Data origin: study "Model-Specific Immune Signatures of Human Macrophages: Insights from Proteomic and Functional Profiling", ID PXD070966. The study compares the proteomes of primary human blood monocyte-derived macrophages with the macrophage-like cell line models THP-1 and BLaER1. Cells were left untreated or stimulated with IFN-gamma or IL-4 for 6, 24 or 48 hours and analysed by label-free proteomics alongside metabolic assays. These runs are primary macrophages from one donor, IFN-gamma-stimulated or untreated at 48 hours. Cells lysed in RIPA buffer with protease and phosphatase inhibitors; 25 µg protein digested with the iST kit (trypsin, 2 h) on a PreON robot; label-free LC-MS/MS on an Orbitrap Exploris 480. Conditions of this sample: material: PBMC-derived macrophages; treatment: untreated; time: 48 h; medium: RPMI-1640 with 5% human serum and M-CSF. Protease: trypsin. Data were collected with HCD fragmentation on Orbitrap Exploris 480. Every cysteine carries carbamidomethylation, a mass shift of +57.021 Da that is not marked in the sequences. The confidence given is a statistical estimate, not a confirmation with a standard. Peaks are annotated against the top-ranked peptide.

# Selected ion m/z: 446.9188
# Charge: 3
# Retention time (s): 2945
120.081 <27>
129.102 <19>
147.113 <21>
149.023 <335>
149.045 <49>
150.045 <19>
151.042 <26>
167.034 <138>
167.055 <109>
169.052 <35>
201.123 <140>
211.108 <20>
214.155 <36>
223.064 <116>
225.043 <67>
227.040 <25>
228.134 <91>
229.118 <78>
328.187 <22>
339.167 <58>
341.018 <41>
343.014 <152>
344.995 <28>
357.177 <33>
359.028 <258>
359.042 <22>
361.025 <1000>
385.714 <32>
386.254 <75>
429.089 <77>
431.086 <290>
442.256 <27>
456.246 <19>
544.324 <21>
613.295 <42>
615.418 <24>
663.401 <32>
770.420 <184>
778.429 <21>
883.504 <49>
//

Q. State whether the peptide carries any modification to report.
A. The answer is no.

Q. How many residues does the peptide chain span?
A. It has 11 residues.

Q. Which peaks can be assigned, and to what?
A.
y6: 770.420
a2: 201.123
b2: 229.118
y7: 883.504
y6^2+: 385.714
Imm-F: 120.081
y7^2+: 442.256
b3: 328.187
y4: 544.324
y1: 147.113
b2-H2O: 211.108
y1-H2O: 129.102
b4: 456.246

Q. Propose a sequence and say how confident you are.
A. VEVQLPELFHK (almost certain, 99%)

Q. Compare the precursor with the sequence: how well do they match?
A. Using the theoretical m/z of 446.9187, one obtains an error of +0.2 ppm.